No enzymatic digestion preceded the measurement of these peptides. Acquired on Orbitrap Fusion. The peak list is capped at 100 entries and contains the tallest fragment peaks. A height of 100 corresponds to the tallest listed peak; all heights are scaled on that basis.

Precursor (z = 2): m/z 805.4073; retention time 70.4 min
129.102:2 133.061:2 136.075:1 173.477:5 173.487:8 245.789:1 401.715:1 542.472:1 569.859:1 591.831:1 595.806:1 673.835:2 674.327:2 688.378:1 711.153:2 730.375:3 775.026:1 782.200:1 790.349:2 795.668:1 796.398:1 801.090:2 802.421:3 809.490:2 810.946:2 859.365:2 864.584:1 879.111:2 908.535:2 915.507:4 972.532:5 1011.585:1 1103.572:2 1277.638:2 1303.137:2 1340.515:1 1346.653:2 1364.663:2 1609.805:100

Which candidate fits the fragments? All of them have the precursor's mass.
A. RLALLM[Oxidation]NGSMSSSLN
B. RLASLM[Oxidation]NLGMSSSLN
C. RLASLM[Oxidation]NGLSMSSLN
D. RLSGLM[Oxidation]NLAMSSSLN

RLASLM[Oxidation]NLGMSSSLN (B).

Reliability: 99%
Identified fragments: y1 133.06, b7++ 401.72, b11++ 595.81, b13-H2O++ 673.84, b13-NH3++ 674.33, b6 688.38, b14-H2O++ 730.38, precursor-H2O++ 796.40, b7 802.42, b9-CH4SO 908.54, b8 915.51, b9 972.53, b10 1103.57, b12 1277.64, b13-H2O 1346.65, b13 1364.66, precursor 1609.81